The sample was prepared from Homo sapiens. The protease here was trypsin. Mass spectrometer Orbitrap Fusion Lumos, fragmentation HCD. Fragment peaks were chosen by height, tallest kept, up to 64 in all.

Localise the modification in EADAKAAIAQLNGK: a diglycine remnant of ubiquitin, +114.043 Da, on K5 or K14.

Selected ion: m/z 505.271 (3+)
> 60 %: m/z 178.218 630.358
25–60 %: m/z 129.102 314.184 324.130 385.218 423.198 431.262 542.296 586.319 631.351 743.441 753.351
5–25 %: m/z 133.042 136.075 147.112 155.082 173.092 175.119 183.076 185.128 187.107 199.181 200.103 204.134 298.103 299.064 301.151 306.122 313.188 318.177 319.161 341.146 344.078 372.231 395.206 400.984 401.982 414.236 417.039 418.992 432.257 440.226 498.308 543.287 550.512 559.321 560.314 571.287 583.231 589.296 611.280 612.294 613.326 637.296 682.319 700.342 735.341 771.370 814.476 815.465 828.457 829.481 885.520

The residue carrying it is K5: EADAK(gg)AAIAQLNGK. The site that agrees with y4 at 431.262, y6 at 630.358 and y7 at 743.441 is K5 and not K14.

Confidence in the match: high
Peak assignments: 147.112 is y1, 204.134 is y2, 318.177 is y3, 431.262 is y4, 559.321 is y5, 630.358 is y6, 743.441 is y7, 814.476 is y8, 885.520 is y9, 771.370 is b7, 129.102 is y1-H2O, 187.107 is y2-NH3, 301.151 is y3-NH3, 414.236 is y4-NH3, 542.296 is y5-NH3, 613.326 is y6-NH3, 183.076 is b2-H2O, 298.103 is b3-H2O, 611.280 is b5-H2O, 682.319 is b6-H2O, 753.351 is b7-H2O, 173.092 is a2, 313.188 is int IAQ, 385.218 is int AK(gg)A